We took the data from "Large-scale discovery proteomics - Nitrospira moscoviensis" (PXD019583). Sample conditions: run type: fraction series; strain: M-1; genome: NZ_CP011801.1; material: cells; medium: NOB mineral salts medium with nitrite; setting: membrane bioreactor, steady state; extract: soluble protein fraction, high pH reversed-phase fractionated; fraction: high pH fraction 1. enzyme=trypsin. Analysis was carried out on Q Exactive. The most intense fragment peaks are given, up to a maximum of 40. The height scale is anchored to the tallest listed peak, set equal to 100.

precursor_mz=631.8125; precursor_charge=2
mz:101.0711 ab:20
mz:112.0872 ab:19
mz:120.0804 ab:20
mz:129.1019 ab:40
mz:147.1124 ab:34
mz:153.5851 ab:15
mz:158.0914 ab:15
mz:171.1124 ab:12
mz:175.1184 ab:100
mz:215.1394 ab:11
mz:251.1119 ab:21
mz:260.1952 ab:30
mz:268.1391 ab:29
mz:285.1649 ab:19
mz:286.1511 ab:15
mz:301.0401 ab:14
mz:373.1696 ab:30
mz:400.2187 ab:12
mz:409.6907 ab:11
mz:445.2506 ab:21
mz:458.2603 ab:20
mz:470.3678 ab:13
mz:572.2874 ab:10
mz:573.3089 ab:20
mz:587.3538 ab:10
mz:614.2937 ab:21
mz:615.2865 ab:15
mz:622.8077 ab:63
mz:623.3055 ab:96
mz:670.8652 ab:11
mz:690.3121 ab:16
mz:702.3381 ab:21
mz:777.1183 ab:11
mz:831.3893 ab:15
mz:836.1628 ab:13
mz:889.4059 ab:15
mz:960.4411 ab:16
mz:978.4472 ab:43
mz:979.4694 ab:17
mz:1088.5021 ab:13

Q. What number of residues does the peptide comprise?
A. 10 residues.

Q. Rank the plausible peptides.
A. QRFEEQAAQR (prob. 99%)

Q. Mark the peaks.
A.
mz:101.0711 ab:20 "a1"
mz:112.0872 ab:19 "Imm-R-NH3"
mz:120.0804 ab:20 "Imm-F"
mz:129.1019 ab:40 "none"
mz:147.1124 ab:34 "none"
mz:153.5851 ab:15 "none"
mz:158.0914 ab:15 "y1-NH3"
mz:171.1124 ab:12 "none"
mz:175.1184 ab:100 "y1"
mz:215.1394 ab:11 "none"
mz:251.1119 ab:21 "none"
mz:260.1952 ab:30 "none"
mz:268.1391 ab:29 "b2-NH3"
mz:285.1649 ab:19 "b2"
mz:286.1511 ab:15 "y2-NH3"
mz:301.0401 ab:14 "none"
mz:373.1696 ab:30 "none"
mz:400.2187 ab:12 "none"
mz:409.6907 ab:11 "b6(2+)"
mz:445.2506 ab:21 "y4"
mz:458.2603 ab:20 "none"
mz:470.3678 ab:13 "none"
mz:572.2874 ab:10 "none"
mz:573.3089 ab:20 "y5"
mz:587.3538 ab:10 "none"
mz:614.2937 ab:21 "none"
mz:615.2865 ab:15 "none"
mz:622.8077 ab:63 "precursor-H2O(2+)"
mz:623.3055 ab:96 "precursor-NH3(2+)"
mz:670.8652 ab:11 "none"
mz:690.3121 ab:16 "b5"
mz:702.3381 ab:21 "y6"
mz:777.1183 ab:11 "none"
mz:831.3893 ab:15 "y7"
mz:836.1628 ab:13 "none"
mz:889.4059 ab:15 "b7"
mz:960.4411 ab:16 "b8"
mz:978.4472 ab:43 "y8"
mz:979.4694 ab:17 "none"
mz:1088.5021 ab:13 "b9"

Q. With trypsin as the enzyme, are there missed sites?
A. 1 (after R2).

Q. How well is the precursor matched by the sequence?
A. Theory gives m/z 631.8154; the error is then -4.7 ppm.

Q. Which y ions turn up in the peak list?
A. y1, y4, y5, y6, y7 and y8.